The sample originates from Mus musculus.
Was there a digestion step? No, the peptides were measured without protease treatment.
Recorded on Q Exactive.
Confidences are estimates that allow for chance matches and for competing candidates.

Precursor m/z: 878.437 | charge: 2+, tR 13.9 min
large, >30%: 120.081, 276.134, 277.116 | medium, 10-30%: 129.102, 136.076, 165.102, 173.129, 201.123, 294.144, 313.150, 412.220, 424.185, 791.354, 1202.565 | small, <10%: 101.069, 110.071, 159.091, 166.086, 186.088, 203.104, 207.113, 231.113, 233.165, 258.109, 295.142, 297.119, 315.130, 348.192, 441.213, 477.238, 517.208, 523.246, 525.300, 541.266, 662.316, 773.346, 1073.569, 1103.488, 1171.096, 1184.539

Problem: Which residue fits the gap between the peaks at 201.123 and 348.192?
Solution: Gap 147.069: phenylalanine (F), residue mass 147.068.

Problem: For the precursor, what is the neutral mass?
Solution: Subtract 1.00728 from the m/z and multiply the result by 2: 1754.859 Da.

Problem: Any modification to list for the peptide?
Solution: The answer is no.

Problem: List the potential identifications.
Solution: SIFEGQEPSQVIFQF 99%

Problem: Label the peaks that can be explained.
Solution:
- F immonium, 120.081
- y1, 166.086
- a2, 173.129
- internal-GQ, 186.088
- b2, 201.123
- internal-QE, 258.109
- y2-H2O, 276.134
- y2-NH3, 277.116
- y2, 294.144
- internal-PSQ-H2O, 295.142
- internal-EGQ-H2O, 297.119
- internal-PSQ, 313.150
- internal-EGQ, 315.130
- b3, 348.192
- internal-PSQV, 412.220
- y3-NH3, 424.185
- y3, 441.213
- b4, 477.238
- internal-PSQVI, 525.300
- b6, 662.316
- b7-H2O, 773.346
- b7, 791.354
- b10, 1103.488
- b11, 1202.565

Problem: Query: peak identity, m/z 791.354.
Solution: mz=791.354; ion=b7; description=the first 7 residues (SIFEGQE), charge 1+

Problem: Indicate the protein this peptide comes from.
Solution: Cadherin-17 (Cdh17, Q9R100), residues 36 to 50.

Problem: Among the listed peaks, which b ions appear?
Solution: b2, b3, b4, b6, b7, b10 and b11.

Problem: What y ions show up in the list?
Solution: y1, y2 and y3.